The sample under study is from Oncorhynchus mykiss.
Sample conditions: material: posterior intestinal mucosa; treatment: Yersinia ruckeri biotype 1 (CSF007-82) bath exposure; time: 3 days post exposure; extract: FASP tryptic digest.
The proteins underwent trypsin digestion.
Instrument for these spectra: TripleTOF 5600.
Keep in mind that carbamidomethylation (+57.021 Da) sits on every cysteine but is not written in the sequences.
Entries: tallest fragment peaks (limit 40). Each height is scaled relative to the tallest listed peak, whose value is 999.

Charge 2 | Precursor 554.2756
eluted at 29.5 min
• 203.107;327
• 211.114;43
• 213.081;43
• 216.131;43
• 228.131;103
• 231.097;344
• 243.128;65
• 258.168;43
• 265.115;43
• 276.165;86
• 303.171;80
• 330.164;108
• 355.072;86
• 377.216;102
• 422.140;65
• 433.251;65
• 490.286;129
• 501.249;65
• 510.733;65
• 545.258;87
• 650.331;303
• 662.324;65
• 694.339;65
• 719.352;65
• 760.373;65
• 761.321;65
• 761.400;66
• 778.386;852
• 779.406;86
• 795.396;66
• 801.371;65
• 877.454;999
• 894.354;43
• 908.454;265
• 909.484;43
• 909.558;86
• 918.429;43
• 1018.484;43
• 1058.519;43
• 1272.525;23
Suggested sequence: TEVQCLTTR [99%]
Modified residues: only the fixed ones; Elemental formula: C44H78N14O17S; Calculated mass: 1106.5390 Da; Share of listed intensity explained: 55%; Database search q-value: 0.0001; Precursor neutral mass: 1106.537 Da; Residues the ladder does not order: T1-E2, C5-L6, T8-R9
Fragment matches: 231.097 b2; 276.165 y2; 330.164 b3; 377.216 y3; 501.249 int. VQCL; 650.331 y5; 760.373 y6-18; 778.386 y6; 877.454 y7